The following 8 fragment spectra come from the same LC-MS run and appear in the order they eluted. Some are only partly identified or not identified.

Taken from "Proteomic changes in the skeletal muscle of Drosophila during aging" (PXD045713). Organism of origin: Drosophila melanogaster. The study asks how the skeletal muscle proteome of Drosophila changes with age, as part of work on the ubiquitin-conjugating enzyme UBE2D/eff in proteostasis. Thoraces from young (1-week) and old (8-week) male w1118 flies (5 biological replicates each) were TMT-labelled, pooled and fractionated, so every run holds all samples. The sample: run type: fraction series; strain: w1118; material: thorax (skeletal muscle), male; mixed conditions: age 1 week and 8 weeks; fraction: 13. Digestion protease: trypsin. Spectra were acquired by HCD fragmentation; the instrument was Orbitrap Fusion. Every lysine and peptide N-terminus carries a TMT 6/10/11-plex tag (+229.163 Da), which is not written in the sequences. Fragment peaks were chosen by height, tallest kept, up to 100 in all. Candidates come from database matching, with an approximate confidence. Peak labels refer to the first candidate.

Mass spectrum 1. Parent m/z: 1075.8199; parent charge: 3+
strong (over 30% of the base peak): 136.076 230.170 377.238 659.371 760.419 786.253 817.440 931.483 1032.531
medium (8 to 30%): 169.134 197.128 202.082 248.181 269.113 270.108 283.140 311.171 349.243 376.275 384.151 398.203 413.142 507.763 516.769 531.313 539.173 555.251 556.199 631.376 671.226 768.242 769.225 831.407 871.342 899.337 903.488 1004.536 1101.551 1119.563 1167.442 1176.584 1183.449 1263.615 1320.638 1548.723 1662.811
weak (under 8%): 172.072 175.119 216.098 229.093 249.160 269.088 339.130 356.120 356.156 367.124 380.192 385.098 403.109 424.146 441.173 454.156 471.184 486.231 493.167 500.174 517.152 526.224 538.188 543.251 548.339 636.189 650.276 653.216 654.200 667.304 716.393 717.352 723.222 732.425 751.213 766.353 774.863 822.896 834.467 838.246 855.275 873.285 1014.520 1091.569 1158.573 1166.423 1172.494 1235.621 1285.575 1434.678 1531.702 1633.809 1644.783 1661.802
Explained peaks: 269.11: y2 +YS, 1167.44: y11, 377.24: b1 +F, 531.31: b3 +PG, 659.37: b4 +Q, 760.42: b5 +T, 817.44: b6 +G, 931.48: b7 +N, 1032.53: b8 +T, 1119.56: b9 +S, 1176.58: b10 +G, 1263.62: b11 +S, 1320.64: b12 +G, 1434.68: b13 +N, 1548.72: b14 +N, 1661.80: b15 +L, 1014.52: b8-18, 1101.55: b9-18, 1158.57: b10-18, 1531.70: b14-17, 1644.78: b15-17, 349.24: a1, 631.38: a4, 732.43: a5, 903.49: a7, 1004.54: a8, 1091.57: a9, 1235.62: a11, 1633.81: a15, 169.13: int PV-28, 172.07: int GN, 197.13: int PV, 202.08: int NS, 216.10: int NT, 229.09: int NN, 270.11: int PGD, 283.14: int PGQ, 311.17: int PVN, 356.16: int NSPG, 384.15: int PGDN, 398.20: int PVNS, 403.11: int GDDD, 441.17: int PGDNG, 555.25: int PGQTGN, 556.20: int PGDNGD, 136.08: Imm-Y, 230.17: cleaved tag, 1662.81: b15 M+1
Proposed peptides:
#1 FPGQTGNTSGSGNNLPVNSPGDNGDDDLYS - very strong, 99%
Monoisotopic mass: 3224.4333 Da
Precursor mass error: +1.4 ppm
Stretches of unproven order: P2-G3, P16-S19, P20-L28, Y29-S30

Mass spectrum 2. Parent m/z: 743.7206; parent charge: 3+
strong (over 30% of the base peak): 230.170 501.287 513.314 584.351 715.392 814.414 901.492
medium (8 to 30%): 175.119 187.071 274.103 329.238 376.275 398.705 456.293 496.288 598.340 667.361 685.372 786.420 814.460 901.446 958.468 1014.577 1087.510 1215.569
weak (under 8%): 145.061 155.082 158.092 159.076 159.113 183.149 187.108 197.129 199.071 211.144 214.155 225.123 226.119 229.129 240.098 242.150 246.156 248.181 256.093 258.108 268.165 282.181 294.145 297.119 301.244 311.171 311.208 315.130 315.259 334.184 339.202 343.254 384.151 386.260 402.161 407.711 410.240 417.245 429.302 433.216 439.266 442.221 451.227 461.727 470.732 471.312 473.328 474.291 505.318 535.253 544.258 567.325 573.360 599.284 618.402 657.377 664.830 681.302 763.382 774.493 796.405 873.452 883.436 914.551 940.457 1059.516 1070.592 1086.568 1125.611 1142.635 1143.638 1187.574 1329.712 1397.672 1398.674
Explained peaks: 175.12: y1 +R, 246.16: y2 +A, 456.29: y4 +PL, 513.31: y5 +G, 584.35: y6 +A, 715.39: y7 +M, 814.46: y8 +V, 901.49: y9 +S, 1014.58: y10 +L, 1142.64: y11 +Q, 329.24: b1 +V, 386.26: b2 +G, 501.29: b3 +D, 598.34: b4 +P, 685.37: b5 +S, 814.41: b6 +E, 901.45: b7 +S, 958.47: b8 +G, 1087.51: b9 +E, 1215.57: b10 +Q, 158.09: y1-17, 229.13: y2-17, 439.27: y4-17, 496.29: y5-17, 567.33: y6-17, 1125.61: y11-17, 667.36: b5-18, 796.41: b6-18, 883.44: b7-18, 940.46: b8-18, 1397.67: b12-18, 301.24: a1, 657.38: a5, 786.42: a6, 873.45: a7, 1059.52: a9, 1187.57: a10, 145.06: int SG, 155.08: int GP, 159.08: int GE-28, 159.11: int SV-28, 183.15: int PL-28, 187.07: int GE, 187.11: int SV, 211.14: int PL, 214.16: int QL-28, 226.12: int AGP, 240.10: int EQ-18, 242.15: int QL, 256.09: int ESG-18, 258.11: int EQ, 268.17: int GPL, 274.10: int ESG, 282.18: int PLA, 297.12: int GEQ-18, 315.13: int GEQ, 339.20: int AGPL, 402.16: int SGEQ, 230.17: cleaved tag, 1143.64: y11 M+1, 1398.67: b12-18 M+1
Proposed peptides:
#1 VGDPSESGEQLSVMAGPLAR - very strong, 99%
Monoisotopic mass: 2228.1310 Da
Precursor mass error: +4.0 ppm
Stretches of unproven order: P17-L18

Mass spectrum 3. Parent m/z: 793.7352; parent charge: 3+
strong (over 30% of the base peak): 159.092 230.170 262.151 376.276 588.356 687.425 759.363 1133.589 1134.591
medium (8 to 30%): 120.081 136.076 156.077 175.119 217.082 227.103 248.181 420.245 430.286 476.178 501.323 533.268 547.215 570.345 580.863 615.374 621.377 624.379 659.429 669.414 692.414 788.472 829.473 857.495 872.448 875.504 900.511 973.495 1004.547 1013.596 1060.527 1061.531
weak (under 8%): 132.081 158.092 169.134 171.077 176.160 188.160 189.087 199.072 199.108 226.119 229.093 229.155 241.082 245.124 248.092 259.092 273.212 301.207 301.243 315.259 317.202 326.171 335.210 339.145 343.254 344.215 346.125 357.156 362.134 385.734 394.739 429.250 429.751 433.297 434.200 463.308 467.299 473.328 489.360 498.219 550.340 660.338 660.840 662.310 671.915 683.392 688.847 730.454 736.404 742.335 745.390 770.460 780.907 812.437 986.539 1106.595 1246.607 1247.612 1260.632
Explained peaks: 175.12: y1 +R, 262.15: y2 +S, 434.20: y4 +GD, 533.27: y5 +V, 662.31: y6 +E, 759.36: y7 +P, 872.45: y8 +I, 973.50: y9 +T, 1060.53: y10 +S, 1246.61: y11 +W, 317.20: b1 +S, 430.29: b2 +L, 501.32: b3 +A, 588.36: b4 +S, 687.43: b5 +V, 788.47: b6 +T, 875.50: b7 +S, 1004.55: b8 +E, 1133.59: b9 +E, 158.09: y1-17, 245.12: y2-17, 742.34: y7-17, 570.35: b4-18, 669.41: b5-18, 770.46: b6-18, 857.50: b7-18, 986.54: b8-18, 473.33: a3, 659.43: a5, 171.08: int TS-18, 189.09: int TS, 199.07: int SE-18, 199.11: int PE-28, 217.08: int SE, 227.10: int PE, 241.08: int EE-18, 259.09: int EE, 326.17: int PEV, 346.13: int SEE, 498.22: int PEVGD, 159.09: Imm-W, 230.17: cleaved tag, 1061.53: y10 M+1, 1134.59: b9 M+1, 1247.61: y11 M+1
Proposed peptides:
#1 SLASVTSEEWSTIPEVGDSR - very strong, 99%
Monoisotopic mass: 2378.1804 Da
Precursor mass error: +1.4 ppm
Stretches of unproven order: G17-D18

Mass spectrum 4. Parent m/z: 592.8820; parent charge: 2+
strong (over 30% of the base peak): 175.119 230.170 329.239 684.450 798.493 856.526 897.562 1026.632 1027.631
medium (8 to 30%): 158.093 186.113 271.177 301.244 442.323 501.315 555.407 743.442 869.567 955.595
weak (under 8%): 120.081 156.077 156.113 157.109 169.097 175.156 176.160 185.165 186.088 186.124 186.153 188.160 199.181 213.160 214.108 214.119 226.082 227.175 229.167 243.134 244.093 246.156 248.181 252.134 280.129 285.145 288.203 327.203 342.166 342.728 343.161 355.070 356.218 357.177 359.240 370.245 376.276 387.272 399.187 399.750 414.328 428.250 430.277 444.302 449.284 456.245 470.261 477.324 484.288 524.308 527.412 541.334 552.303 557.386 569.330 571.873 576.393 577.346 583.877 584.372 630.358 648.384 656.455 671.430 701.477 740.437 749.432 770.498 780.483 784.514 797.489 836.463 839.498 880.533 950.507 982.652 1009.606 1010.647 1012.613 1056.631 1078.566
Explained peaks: 175.12: y1 +R, 288.20: y2 +I, 387.27: y3 +V, 501.32: y4 +N, 630.36: y5 +E, 743.44: y6 +L, 856.53: y7 +L, 329.24: b1 +V, 442.32: b2 +L, 555.41: b3 +L, 684.45: b4 +E, 798.49: b5 +N, 897.56: b6 +V, 1010.65: b7 +I, 157.11: y1-18, 158.09: y1-17, 271.18: y2-17, 370.25: y3-17, 484.29: y4-17, 839.50: y7-17, 780.48: b5-18, 880.53: b6-17, 301.24: a1, 414.33: a2, 527.41: a3, 656.46: a4, 770.50: a5, 869.57: a6, 982.65: a7, 583.88: precursor-18^2, 584.37: precursor-17^2, 185.17: int VI-28, 186.12: int NV-28, 199.18: int LL-28, 213.16: int VI, 214.12: int NV, 226.08: int EN-18, 227.18: int LL, 243.13: int LE, 244.09: int EN, 327.20: int NVI, 343.16: int ENV, 356.22: int LLE, 357.18: int LEN, 456.25: int LENV, 470.26: int LLEN, 230.17: cleaved tag
Proposed peptides:
#1 VLLENVIR - moderate, 70%
#2 LVLENVIR - very weak, 5%

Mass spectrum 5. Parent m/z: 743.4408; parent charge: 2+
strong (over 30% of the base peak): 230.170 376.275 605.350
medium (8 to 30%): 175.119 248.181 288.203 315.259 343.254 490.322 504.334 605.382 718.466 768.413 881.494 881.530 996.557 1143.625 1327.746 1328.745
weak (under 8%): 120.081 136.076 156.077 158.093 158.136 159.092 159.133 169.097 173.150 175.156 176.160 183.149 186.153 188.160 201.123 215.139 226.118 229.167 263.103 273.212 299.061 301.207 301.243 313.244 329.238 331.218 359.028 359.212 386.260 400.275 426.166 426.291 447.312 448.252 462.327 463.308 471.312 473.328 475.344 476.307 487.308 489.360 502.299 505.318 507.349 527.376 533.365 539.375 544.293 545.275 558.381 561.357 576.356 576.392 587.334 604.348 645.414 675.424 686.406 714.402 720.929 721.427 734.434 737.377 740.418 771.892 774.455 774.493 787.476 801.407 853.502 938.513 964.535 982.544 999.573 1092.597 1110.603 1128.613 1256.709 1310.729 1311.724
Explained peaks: 376.28: y1 +K, 504.33: y2 +Q, 605.38: y3 +T, 718.47: y4 +I, 881.53: y5 +Y, 996.56: y6 +D, 1143.63: y7 +F, 343.25: b1 +L, 490.32: b2 +F, 605.35: b3 +D, 768.41: b4 +Y, 881.49: b5 +I, 982.54: b6 +T, 1110.60: b7 +Q, 487.31: y2-17, 587.33: b3-18, 964.54: b6-18, 1092.60: b7-18, 315.26: a1, 462.33: a2, 740.42: a4, 853.50: a5, 734.43: precursor-18^2, 215.14: int IT, 263.10: int FD, 426.17: int FDY, 120.08: Imm-F, 136.08: Imm-Y, 230.17: cleaved tag
Proposed peptides:
#1 LFDYITQK - very strong, 99%
Monoisotopic mass: 1484.8645 Da
Precursor mass error: +1.7 ppm
Stretches of unproven order: none

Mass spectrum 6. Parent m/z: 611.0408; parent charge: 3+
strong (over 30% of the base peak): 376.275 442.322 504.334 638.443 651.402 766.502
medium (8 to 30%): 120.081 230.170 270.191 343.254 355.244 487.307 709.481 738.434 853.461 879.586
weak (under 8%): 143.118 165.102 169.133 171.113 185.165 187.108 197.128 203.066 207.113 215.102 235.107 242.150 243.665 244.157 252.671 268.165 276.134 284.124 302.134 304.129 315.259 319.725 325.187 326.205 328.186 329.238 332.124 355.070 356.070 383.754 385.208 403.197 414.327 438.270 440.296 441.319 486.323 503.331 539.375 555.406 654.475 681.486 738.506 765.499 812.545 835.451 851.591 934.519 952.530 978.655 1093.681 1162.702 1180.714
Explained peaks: 376.28: y1 +K, 504.33: y2 +Q, 252.67: y2^2, 651.40: y3 +F, 326.21: y3^2, 738.43: y4 +S, 853.46: y5 +D, 952.53: y6 +V, 343.25: b1 +L, 442.32: b2 +V, 539.38: b3 +P, 638.44: b4 +V, 709.48: b5 +A, 766.50: b6 +G, 879.59: b7 +L, 978.66: b8 +V, 1093.68: b9 +D, 1180.71: b10 +S, 486.32: y2-18, 487.31: y2-17, 244.16: y2-17^2, 835.45: y5-18, 934.52: y6-18, 1162.70: b10-18, 315.26: a1, 414.33: a2, 681.49: a5, 738.51: a6, 851.59: a7, 143.12: int VA-28, 169.13: int VP-28, 171.11: int VA, 187.11: int VD-28, 197.13: int VP, 203.07: int DS, 207.11: int SF-28, 215.10: int VD, 235.11: int SF, 242.15: int AGL, 268.17: int PVA, 276.13: int FQ, 284.12: int VDS-18, 302.13: int VDS, 325.19: int PVAG, 328.19: int LVD, 385.21: int GLVD, 438.27: int PVAGL, 120.08: Imm-F, 230.17: cleaved tag
Proposed peptides:
#1 LVPVAGLVDSFQK - very strong, 99%
Monoisotopic mass: 1830.1021 Da
Precursor mass error: -0.8 ppm
Stretches of unproven order: none

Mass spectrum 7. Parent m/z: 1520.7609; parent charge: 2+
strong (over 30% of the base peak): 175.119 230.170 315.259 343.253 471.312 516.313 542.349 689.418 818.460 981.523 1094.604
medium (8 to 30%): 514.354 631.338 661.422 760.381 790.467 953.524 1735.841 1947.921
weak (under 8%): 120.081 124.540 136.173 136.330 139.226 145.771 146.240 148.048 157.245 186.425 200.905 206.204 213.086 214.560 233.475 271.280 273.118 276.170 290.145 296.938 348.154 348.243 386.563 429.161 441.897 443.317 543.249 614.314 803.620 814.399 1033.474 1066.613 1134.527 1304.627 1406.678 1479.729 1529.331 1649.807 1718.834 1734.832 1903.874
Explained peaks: 175.12: y1 +R, 290.15: y2 +D, 516.31: y4 +LL, 631.34: y5 +D, 760.38: y6 +E, 1033.47: y9 +GSE, 1134.53: y10 +T, 1304.63: y12 +GL, 1734.83: y16, 343.25: b1 +I, 471.31: b2 +Q, 542.35: b3 +A, 689.42: b4 +F, 818.46: b5 +E, 981.52: b6 +Y, 1094.60: b7 +I, 273.12: y2-17, 614.31: y5-17, 315.26: a1, 443.32: a2, 514.35: a3, 661.42: a4, 790.47: a5, 953.52: a6, 1066.61: a7, 213.09: int PD, 348.15: int AFE, 429.16: int PDSE, 120.08: Imm-F, 230.17: cleaved tag
Proposed peptides:
#1 IQAFEYIPDSEITGLTGSEEDLLDR - very strong, 99%
Monoisotopic mass: 3039.5127 Da
Precursor mass error: -1.8 ppm
Stretches of unproven order: P8-D9, S10-T13, G14-L15, G17-E19

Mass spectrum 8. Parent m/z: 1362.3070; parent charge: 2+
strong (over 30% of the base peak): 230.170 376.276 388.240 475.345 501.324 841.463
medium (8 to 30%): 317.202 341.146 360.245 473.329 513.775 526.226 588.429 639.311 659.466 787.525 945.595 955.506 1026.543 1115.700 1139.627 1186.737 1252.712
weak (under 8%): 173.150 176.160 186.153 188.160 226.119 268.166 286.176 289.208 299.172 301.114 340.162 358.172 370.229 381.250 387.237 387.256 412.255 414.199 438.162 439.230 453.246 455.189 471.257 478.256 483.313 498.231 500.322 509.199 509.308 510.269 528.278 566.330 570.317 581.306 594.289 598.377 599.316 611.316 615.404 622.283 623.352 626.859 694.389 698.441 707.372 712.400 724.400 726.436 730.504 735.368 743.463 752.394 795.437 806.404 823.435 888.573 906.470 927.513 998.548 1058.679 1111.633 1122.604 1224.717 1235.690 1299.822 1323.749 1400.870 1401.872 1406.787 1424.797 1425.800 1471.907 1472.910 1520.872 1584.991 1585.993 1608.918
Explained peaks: 376.28: y1 +K, 475.35: y2 +V, 588.43: y3 +I, 659.47: y4 +A, 730.50: y5 +A, 787.53: y6 +G, 888.57: y7 +T, 945.60: y8 +G, 1058.68: y9 +L, 1115.70: y10 +G, 1186.74: y11 +A, 1299.82: y12 +L, 1400.87: y13 +T, 1471.91: y14 +A, 1584.99: y15 +L, 317.20: b1 +S, 388.24: b2 +A, 501.32: b3 +L, 598.38: b4 +P, 726.44: b5 +Q, 841.46: b6 +D, 955.51: b7 +N, 1026.54: b8 +A, 1139.63: b9 +L, 1252.71: b10 +L, 1323.75: b11 +A, 1424.80: b12 +T, 1608.92: b14 +LA, 370.23: b2-18, 483.31: b3-18, 1122.60: b9-17, 1235.69: b10-17, 1406.79: b12-18, 289.21: a1, 360.25: a2, 473.33: a3, 698.44: a5, 927.51: a7, 998.55: a8, 1111.63: a9, 1224.72: a10, 226.12: int PQ, 268.17: int LAT-18, 286.18: int LAT, 299.17: int NAL, 301.11: int DNA, 341.15: int PQD, 412.26: int NALL, 414.20: int DNAL, 455.19: int PQDN, 526.23: int PQDNA, 639.31: int PQDNAL, 230.17: cleaved tag, 1401.87: y13 M+1, 1425.80: b12 M+1, 1472.91: y14 M+1, 1585.99: y15 M+1
Proposed peptides:
#1 SALPQDNALLATLAGLGTGAAIVK - very strong, 99%
Monoisotopic mass: 2722.5999 Da
Precursor mass error: -0.2 ppm
Stretches of unproven order: none